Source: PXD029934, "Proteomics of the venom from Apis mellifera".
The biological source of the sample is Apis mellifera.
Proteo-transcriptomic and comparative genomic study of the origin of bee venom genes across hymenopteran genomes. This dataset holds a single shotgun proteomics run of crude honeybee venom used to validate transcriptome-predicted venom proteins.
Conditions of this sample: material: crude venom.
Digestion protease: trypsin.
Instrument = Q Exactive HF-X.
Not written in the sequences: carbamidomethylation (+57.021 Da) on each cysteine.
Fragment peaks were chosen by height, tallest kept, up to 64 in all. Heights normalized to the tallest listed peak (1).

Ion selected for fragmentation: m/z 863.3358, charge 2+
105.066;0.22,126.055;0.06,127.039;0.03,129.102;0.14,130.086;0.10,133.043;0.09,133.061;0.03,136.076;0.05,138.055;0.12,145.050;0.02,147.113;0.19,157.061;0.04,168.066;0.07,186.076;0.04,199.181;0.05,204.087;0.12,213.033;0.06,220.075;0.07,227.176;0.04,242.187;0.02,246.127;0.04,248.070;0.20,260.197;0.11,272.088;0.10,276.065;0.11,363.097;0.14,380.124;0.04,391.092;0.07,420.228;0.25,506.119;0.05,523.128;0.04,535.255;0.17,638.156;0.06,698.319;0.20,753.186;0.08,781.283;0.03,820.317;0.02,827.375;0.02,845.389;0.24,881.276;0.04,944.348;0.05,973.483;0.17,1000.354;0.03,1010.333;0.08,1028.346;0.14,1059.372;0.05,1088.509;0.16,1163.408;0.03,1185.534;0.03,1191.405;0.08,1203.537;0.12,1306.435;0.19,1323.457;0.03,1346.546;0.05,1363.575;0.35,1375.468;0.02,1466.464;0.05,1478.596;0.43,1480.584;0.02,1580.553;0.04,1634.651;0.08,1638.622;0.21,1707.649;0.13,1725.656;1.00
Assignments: 147.11 = y1 +K | 260.20 = y2 +L | 420.23 = y3 +C | 535.26 = y4 +D | 698.32 = y5 +Y | 845.39 = y6 +F | 973.48 = y7 +K | 1088.51 = y8 +D | 1203.54 = y9 +D | 1363.58 = y10 +C | 1478.60 = y11 +D | 1638.62 = y12 +C | 248.07 = b2 +SC | 363.10 = b3 +D | 523.13 = b4 +C | 638.16 = b5 +D | 753.19 = b6 +D | 881.28 = b7 +K | 1028.35 = b8 +F | 1191.41 = b9 +Y | 1306.44 = b10 +D | 1466.46 = b11 +C | 129.10 = y1-H2O | 130.09 = y1-NH3 | 242.19 = y2-H2O | 827.38 = y6-H2O | 1185.53 = y9-H2O | 1346.55 = y10-NH3 | 1010.33 = b8-H2O | 220.08 = a2 | 1000.35 = a8 | 1163.41 = a9 | 1725.66 = precursor | 276.07 = CD internal | 391.09 = DCD internal | 506.12 = DCDD internal | 133.04 = imm(C(cam)) | 136.08 = imm(Y)
What it could be:
- SCDCDDKFYDCLK | 0.99
Elemental formula: C70H104N18O27S3
Mass error: +5.2 ppm
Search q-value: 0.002
Peptide ends: one end was not made by the enzyme
Order not fixed by the main ion series: none